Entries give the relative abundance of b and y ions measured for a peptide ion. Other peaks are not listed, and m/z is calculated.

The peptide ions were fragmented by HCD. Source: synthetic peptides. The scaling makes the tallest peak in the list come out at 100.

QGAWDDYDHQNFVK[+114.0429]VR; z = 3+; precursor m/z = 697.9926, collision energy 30
825.387, 100.0 = y12^2+
767.873, 44.0 = y11^2+
876.505, 42.0 = y6
918.427, 39.0 = y13^2+
571.315, 31.0 = y8^2+
1004.564, 28.0 = y7
516.325, 27.0 = y3
615.394, 27.0 = y4
710.360, 25.0 = y10^2+
982.456, 23.0 = y15^2+
762.462, 19.0 = y5
953.945, 19.0 = y14^2+
257.124, 15.0 = b3
175.119, 13.0 = y1
186.087, 12.0 = b2
628.828, 12.0 = y9^2+
274.187, 8.0 = y2
1141.623, 6.0 = y8
1256.649, 4.0 = y9
544.707, 3.0 = b9^2+
308.200, 1.0 = y4^2+

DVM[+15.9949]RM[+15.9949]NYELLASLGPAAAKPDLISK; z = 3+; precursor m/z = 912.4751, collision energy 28
1167.673, 100.0 = y12
592.757, 81.0 = b9^2+
1110.652, 81.0 = y11
555.830, 71.4 = y11^2+
584.340, 61.9 = y12^2+
649.299, 38.1 = b10^2+
672.393, 38.1 = y6
234.145, 33.3 = y2
536.215, 33.3 = b8^2+
684.818, 33.3 = b11^2+
1184.507, 33.3 = b9
1071.423, 28.6 = b8
871.525, 23.8 = y8
684.398, 19.0 = y14^2+
800.488, 19.0 = y7
1297.592, 19.0 = b10
1367.789, 19.0 = y14
1438.826, 19.0 = y15
640.882, 14.3 = y13^2+
728.334, 14.3 = b12^2+
942.562, 14.3 = y9
1280.757, 14.3 = y13
1568.745, 14.3 = b13
147.113, 9.5 = y1
460.313, 9.5 = y4
1013.599, 9.5 = y10
1455.661, 9.5 = b12
1625.766, 9.5 = b14

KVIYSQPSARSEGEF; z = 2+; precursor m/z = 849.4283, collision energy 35
979.448, 100.0 = y9
1194.539, 50.5 = y11
1357.602, 39.0 = y12
341.255, 27.4 = b3
228.171, 17.9 = b2
1470.686, 16.8 = y13
1107.506, 14.7 = y10
504.318, 10.5 = b4
702.367, 10.5 = b13^2+
719.409, 7.4 = b6
882.395, 6.3 = y8
591.350, 5.3 = b5
166.086, 4.2 = y1
724.326, 4.2 = y6
766.889, 4.2 = b14^2+
795.363, 4.2 = y7
490.228, 2.1 = y9^2+
673.857, 1.1 = b12^2+
1569.754, 1.1 = y14

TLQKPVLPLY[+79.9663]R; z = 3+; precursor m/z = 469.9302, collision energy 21
314.646, 100.0 = y4^2+
628.285, 91.0 = y4
780.498, 31.0 = b7
667.414, 26.0 = b6
215.139, 17.0 = b2
597.326, 17.0 = y9^2+
390.753, 16.0 = b7^2+
531.233, 7.0 = y3
533.296, 6.0 = y8^2+
937.491, 6.0 = y7
371.188, 5.0 = y5^2+
653.868, 5.0 = y10^2+
334.211, 4.0 = b6^2+
418.149, 4.0 = y2
343.198, 3.0 = b3
439.279, 3.0 = b8^2+
741.370, 2.0 = y5

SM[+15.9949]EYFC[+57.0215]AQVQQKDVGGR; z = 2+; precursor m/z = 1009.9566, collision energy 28
388.230, 100.0 = y4
887.469, 85.0 = y8
1345.664, 75.0 = y12
503.257, 65.0 = y5
289.162, 63.0 = y3
1114.596, 60.0 = y10
986.538, 59.0 = y9
828.402, 57.0 = y14^2+
364.117, 56.0 = b3
1185.633, 56.0 = y11
892.923, 51.0 = y15^2+
1492.733, 44.0 = y13
746.870, 39.0 = y13^2+
631.352, 37.0 = y6
759.411, 35.0 = y7
527.181, 31.0 = b4
1132.444, 18.0 = b9
673.336, 17.0 = y12^2+
674.249, 14.0 = b5
235.075, 11.0 = b2
905.317, 11.0 = b7
1260.502, 10.0 = b10
834.280, 9.0 = b6

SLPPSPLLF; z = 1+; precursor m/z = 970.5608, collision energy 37
770.445, 100.0 = y7
489.307, 27.0 = y4
395.229, 25.0 = b4
279.170, 22.0 = y2
298.176, 17.0 = b3
673.392, 11.0 = y6
201.123, 7.0 = b2
576.339, 4.0 = y5
392.254, 3.0 = y3
692.398, 3.0 = b7
166.086, 2.0 = y1
579.314, 2.0 = b6